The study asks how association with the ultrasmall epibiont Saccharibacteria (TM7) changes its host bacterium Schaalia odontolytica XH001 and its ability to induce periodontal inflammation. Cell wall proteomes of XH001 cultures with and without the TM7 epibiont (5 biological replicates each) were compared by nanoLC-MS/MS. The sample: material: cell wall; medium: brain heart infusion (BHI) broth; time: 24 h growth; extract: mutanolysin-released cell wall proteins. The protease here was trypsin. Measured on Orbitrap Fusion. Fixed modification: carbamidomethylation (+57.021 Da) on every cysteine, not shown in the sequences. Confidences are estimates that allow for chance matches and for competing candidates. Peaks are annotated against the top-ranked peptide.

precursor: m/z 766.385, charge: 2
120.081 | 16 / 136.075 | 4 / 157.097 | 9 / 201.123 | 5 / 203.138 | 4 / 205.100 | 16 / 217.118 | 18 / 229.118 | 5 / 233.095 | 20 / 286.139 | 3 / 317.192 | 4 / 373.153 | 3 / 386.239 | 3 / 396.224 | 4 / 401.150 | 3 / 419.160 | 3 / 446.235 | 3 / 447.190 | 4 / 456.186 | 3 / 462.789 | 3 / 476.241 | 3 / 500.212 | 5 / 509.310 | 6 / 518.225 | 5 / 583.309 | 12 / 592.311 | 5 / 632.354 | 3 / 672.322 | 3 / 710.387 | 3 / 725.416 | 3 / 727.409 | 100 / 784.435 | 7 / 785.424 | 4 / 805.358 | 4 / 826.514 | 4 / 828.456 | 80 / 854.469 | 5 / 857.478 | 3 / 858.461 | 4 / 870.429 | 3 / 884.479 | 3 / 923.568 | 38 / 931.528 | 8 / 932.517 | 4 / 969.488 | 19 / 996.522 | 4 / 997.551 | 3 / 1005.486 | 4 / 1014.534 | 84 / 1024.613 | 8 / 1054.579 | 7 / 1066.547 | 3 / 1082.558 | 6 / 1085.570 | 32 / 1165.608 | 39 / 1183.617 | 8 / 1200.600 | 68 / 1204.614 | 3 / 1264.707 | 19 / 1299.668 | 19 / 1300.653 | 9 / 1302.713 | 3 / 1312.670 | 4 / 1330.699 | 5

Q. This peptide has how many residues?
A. The peptide is 14 residues long.

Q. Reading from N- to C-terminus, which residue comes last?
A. R, that is, arginine.

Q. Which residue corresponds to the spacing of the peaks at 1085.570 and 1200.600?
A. Here the gap is 115.030, a match for aspartate (D) with its residue mass of 115.027.

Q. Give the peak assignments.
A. 317.192 -> y3 +AAR, 446.235 -> y4 +E, 727.409 -> y7 +PAL, 828.456 -> y8 +T, 1014.534 -> y9 +W, 1085.570 -> y10 +A, 1200.600 -> y11 +D, 1299.668 -> y12 +V, 233.095 -> b2 +TM, 447.190 -> b4 +VD, 518.225 -> b5 +A, 805.358 -> b7 +WT, 710.387 -> y7-NH3, 996.522 -> y9-H2O, 500.212 -> b5-H2O, 205.100 -> a2, 286.139 -> internal-VDA

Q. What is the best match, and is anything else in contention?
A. {"TMVDAWTPALEAAR": "99%"}

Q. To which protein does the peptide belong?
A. PTS-dependent dihydroxyacetone kinase, ADP-binding subunit dhaL (dhaL_2, A0A2X0U2W0), residues 128 to 141 (shared; other genes: 2).

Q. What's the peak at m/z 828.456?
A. That's y8 at m/z 828.456, in other words the last 8 residues (TPALEAAR), charge 1+.